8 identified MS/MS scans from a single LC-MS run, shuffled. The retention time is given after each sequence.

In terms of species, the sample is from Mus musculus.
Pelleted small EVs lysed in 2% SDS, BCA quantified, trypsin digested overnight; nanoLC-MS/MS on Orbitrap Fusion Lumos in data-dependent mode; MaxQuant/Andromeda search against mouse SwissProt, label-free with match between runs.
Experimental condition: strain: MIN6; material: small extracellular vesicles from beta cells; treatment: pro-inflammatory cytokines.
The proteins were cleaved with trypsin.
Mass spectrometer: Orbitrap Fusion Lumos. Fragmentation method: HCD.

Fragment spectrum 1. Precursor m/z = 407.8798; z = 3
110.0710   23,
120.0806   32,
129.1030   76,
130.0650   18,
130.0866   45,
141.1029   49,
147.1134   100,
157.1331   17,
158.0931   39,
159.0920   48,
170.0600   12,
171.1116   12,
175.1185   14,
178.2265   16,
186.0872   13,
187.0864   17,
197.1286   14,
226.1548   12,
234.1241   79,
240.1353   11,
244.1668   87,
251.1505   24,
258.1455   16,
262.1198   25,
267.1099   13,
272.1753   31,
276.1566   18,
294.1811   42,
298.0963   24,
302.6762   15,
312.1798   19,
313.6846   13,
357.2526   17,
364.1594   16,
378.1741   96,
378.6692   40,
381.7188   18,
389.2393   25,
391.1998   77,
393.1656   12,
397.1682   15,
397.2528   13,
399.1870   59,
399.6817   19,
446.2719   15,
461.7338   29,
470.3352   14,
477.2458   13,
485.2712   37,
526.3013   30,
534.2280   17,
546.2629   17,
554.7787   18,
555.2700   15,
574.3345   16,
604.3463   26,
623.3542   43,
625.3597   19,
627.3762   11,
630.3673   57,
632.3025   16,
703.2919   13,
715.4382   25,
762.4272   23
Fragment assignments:
110.0710  imm(H)
129.1030  y1-H2O
130.0866  y1-NH3
147.1134  y1
159.0920  imm(W)
258.1455  y2-H2O
272.1753  a2
276.1566  y2
381.7188  y6^2
389.2393  y3
397.1682  internal C[Carbamidomethyl]HV
461.7338  y7^2
526.3013  y4
534.2280  internal C[Carbamidomethyl]HVH
546.2629  y8-NH3^2
554.7787  y8^2
762.4272  y6
Potential peptides:
- LWC[Carbamidomethyl]HVHLEK: firm, 99%
Recorded at 41.0 min

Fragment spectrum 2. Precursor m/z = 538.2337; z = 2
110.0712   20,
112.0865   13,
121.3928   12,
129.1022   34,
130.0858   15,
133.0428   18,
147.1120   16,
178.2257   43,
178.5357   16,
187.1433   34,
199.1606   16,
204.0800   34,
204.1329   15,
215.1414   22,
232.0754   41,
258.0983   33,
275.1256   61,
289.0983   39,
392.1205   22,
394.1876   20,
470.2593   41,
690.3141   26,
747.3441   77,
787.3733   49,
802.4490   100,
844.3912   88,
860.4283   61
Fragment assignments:
129.1022  y1-H2O
130.0858  y1-NH3
133.0428  a1
147.1120  y1
204.0800  a2
204.1329  y2
232.0754  b2
289.0983  b3
394.1876  y7^2
690.3141  y6
787.3733  y7
844.3912  y8
Potential peptides:
- C[Carbamidomethyl]AGPPEMEGK: firm, 99%
Recorded at 28.1 min

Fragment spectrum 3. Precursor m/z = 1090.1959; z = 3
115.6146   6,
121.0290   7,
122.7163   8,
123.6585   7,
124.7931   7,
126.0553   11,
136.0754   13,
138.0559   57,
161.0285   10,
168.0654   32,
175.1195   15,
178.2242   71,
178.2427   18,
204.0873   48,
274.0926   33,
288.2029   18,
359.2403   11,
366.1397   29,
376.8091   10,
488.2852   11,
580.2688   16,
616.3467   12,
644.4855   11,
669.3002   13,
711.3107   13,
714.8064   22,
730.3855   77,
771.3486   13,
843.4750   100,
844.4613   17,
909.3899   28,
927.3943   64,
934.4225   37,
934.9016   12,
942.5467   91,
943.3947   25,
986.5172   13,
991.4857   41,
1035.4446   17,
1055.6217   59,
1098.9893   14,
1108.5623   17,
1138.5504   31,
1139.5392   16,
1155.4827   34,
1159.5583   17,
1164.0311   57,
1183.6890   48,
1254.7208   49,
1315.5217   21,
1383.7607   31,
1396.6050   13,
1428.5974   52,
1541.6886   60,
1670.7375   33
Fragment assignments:
175.1195  y1
288.2029  y2
359.2403  y3
488.2852  y4
580.2688  b5
616.3467  y5
711.3107  b6
714.8064  b12^2
730.3855  y6
771.3486  b13^2
843.4750  y7
909.3899  b8-H2O
927.3943  b8
934.4225  b16-H2O^2
934.9016  b16-NH3^2
942.5467  y8
943.3947  b16^2
1055.6217  y9
1155.4827  b10
1164.0311  b20^2
1183.6890  y10
1254.7208  y11
1315.5217  b11
1383.7607  y12
1428.5974  b12
1541.6886  b13
1670.7375  b14
Potential peptides:
- [Acetyl]-ASEIHMSEPMC[Carbamidomethyl]LIENTEAQLVINQEALR: firm, 99%
Recorded at 97.9 min

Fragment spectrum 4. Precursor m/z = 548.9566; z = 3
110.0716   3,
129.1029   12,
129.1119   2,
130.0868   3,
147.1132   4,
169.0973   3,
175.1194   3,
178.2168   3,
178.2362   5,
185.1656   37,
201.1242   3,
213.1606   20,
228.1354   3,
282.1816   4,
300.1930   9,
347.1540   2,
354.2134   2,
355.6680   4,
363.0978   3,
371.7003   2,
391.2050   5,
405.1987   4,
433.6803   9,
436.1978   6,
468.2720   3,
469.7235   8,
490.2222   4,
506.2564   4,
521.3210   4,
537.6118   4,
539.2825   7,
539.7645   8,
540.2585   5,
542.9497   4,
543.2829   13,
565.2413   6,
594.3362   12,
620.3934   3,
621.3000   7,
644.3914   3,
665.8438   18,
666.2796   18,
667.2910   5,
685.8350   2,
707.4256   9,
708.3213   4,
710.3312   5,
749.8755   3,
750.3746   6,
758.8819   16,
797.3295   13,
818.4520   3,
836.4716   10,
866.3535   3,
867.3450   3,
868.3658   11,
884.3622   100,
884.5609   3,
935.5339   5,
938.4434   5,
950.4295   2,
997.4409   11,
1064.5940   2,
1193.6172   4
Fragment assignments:
110.0716  imm(H)
129.1029  y1-H2O
130.0868  y1-NH3
147.1132  y1
347.1540  b5-NH3^2
354.2134  y5^2
355.6680  b5^2
405.1987  b6^2
468.2720  y7^2
469.7235  b7^2
506.2564  y11^3
542.9497  precursor-H2O^3
543.2829  precursor-NH3^3
594.3362  y4
665.8438  y10^2
685.8350  b10^2
707.4256  y5
710.3312  b5
749.8755  b11^2
750.3746  y11-NH3^2
758.8819  y11^2
818.4520  y6-H2O
836.4716  y6
935.5339  y7
938.4434  b7
1064.5940  y8
1193.6172  y9
Potential peptides:
- KWHEEVEIYRQK: firm, 99%
Recorded at 36.6 min

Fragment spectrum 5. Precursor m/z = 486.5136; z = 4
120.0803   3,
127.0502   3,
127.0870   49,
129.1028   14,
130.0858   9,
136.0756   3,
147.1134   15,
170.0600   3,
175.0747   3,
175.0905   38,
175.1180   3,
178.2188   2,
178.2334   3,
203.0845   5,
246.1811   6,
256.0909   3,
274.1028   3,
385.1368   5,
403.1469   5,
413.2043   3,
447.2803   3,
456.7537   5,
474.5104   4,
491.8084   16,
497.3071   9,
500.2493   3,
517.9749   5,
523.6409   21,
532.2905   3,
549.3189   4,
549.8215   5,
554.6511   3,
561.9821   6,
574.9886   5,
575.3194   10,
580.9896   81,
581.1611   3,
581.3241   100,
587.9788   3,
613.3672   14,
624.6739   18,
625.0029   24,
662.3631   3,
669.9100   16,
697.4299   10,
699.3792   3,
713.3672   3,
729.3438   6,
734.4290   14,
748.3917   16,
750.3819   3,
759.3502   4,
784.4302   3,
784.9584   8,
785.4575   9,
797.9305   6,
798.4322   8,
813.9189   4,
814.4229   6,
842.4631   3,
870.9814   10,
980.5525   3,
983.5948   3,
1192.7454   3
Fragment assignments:
129.1028  y1-H2O
130.0858  y1-NH3
147.1134  y1
175.0905  a2
203.0845  b2
246.1811  y2
274.1028  internal GDT
403.1469  internal GDTE
491.8084  y9^2
523.6409  y14^3
549.3189  y10^2
549.8215  y10^2 iso1
561.9821  y15^3
580.9896  y16^3
581.3241  y16^3 iso1
613.3672  y11^2
624.6739  y17^3
625.0029  y17^3 iso1
669.9100  y12^2
734.4290  y13^2
784.9584  y14^2
785.4575  y14^2 iso1
813.9189  b15^2
814.4229  b15^2 iso1
842.4631  y15^2
870.9814  y16^2
Potential peptides:
- AMGDTEIKDGERLPLAVK: firm, 99%
Recorded at 56.4 min

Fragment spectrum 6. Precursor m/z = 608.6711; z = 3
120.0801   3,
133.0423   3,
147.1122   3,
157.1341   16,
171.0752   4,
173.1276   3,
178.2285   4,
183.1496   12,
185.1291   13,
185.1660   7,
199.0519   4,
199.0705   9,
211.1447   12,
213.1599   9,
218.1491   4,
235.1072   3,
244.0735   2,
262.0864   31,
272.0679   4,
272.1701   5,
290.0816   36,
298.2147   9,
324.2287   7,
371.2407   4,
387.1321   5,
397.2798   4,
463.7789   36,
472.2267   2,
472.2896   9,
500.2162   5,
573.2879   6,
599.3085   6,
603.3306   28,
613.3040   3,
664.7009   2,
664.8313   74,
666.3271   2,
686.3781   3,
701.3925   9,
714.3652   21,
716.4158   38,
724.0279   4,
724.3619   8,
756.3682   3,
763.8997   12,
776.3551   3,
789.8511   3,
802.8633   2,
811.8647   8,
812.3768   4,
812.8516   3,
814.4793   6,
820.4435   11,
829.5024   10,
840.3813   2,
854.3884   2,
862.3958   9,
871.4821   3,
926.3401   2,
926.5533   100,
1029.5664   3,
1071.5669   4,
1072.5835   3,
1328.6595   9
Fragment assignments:
133.0423  imm(C(cam))
147.1122  y1
157.1341  a2
185.1291  b2
218.1491  y2
298.2147  b3
397.2798  b4
573.2879  y5
664.8313  y12^2
686.3781  y6
714.3652  y13^2
763.8997  y14^2
814.4793  y7
820.4435  y15^2
871.4821  y8
1071.5669  y10
1328.6595  y12
Potential peptides:
- ALIVVPC[Carbamidomethyl]AEGKIPEEAK: firm, 99%
Recorded at 63.1 min

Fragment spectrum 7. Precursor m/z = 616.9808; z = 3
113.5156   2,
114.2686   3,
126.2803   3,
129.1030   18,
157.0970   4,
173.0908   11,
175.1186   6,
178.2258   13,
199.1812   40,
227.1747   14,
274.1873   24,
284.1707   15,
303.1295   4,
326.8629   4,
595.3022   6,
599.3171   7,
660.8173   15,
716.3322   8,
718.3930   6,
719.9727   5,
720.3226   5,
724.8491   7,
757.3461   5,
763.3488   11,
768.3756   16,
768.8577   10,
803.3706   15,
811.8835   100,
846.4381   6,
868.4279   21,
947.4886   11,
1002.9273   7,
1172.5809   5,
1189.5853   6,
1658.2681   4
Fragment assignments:
175.1186  y1
199.1812  a2
227.1747  b2
274.1873  y2
303.1295  internal SSQ
595.3022  y10^2
660.8173  y11^2
716.3322  y12-NH3^2
718.3930  y6
724.8491  y12^2
757.3461  b7-NH3
768.3756  y13^2
803.3706  y14-NH3^2
811.8835  y14^2
846.4381  y7
868.4279  y15^2
947.4886  y8
1172.5809  y10-NH3
1189.5853  y10
Potential peptides:
- ILSSQMNQTQNSDKVR: firm, 99%
Recorded at 32.4 min

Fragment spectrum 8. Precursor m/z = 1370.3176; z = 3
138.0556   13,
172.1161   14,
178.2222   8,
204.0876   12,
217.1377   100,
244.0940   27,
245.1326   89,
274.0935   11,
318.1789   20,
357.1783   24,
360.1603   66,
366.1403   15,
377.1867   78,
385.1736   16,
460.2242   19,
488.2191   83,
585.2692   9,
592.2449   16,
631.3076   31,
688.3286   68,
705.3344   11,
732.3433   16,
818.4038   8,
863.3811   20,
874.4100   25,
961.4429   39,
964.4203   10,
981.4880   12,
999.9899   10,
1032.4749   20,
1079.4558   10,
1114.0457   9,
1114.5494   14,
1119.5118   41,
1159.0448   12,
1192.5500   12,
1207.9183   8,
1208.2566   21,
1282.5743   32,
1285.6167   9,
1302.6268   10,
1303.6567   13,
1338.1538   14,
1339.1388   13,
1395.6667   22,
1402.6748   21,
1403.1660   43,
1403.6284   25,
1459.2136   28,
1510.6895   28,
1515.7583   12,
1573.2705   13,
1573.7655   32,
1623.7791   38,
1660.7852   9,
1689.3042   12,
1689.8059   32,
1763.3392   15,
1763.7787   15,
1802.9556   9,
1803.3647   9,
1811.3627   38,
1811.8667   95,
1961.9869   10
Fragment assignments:
217.1377  a2
244.0940  internal DQ
245.1326  b2
318.1789  y3
357.1783  internal LDQ
360.1603  b3
460.2242  a4
488.2191  b4
585.2692  b5
592.2449  internal PFMTD
631.3076  y6
688.3286  y7
705.3344  internal PFMTDI
732.3433  b6
863.3811  b7
874.4100  y8
961.4429  y9
964.4203  b8
981.4880  y18^2
1032.4749  y10
1079.4558  b9
1119.5118  y11
1159.0448  y21^2
1192.5500  b10
1282.5743  y12
1302.6268  y24^2
1338.1538  y25^2
1395.6667  y13
1402.6748  y26^2
1403.1660  y26^2 iso1
1459.2136  y27^2
1510.6895  y14
1515.7583  y28^2
1573.2705  y29^2
1573.7655  y29^2 iso1
1623.7791  y15
1689.3042  y31^2
1689.8059  y31^2 iso1
1811.3627  y33^2
1811.8667  y33^2 iso1
1961.9869  y18
Potential peptides:
- MLDQPFMTDIIEASSISHMPQLIDIYSASWGPTDNGK: firm, 99%
Recorded at 102.6 min